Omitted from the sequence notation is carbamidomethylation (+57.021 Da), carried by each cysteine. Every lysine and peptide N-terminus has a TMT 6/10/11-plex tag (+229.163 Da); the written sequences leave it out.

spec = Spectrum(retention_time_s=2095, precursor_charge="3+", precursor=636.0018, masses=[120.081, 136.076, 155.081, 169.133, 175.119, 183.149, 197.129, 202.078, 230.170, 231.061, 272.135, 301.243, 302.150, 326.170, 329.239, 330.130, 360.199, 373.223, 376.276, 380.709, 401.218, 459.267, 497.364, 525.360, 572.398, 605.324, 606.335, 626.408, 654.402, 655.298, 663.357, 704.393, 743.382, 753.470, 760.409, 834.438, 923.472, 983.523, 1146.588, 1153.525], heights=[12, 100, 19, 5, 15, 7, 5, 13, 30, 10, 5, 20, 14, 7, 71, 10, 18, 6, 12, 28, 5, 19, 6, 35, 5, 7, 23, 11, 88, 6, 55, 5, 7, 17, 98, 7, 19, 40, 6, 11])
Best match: VPVEVN[+0.9840]DYPGFVANR
Chance of being right: 0.95
Calculated monoisotopic mass: 1904.9835 Da | Residues the ladder does not order: P2-V3, N6-D7, A13-N14
Identified fragments: 136.076: Imm-Y | 760.409: y(7) | 654.402: b(4) | 329.239: b(1) | 663.357: y(6) | 983.523: b(7) | 525.360: b(3) | 230.170: whole tag | 380.709: y(7) 2+ | 606.335: y(5) | 301.243: a(1) | 459.267: y(4) | 155.081: PG internal | 923.472: y(8) | 360.199: y(3) | 753.470: b(5) | 175.119: y(1) | 302.150: PGF internal | 120.081: Imm-F | 1153.525: y(10) | 626.408: a(4) | 231.061: N[+0.9840]D internal | 330.130: VN[+0.9840]D internal | 743.382: y(7)-NH3 | 326.170: PVE internal | 497.364: a(3) | 1146.588: b(8) | 197.129: PV internal | 169.133: PV-CO internal | 401.218: PGFV internal | 272.135: y(2)-NH3

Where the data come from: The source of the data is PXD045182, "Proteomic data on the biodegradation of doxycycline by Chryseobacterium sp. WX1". The sample comes from Chryseobacterium sp. P567. The peptides come from proteins digested with trypsin. MS instrument: Orbitrap Exploris 480 | fragmentation: HCD.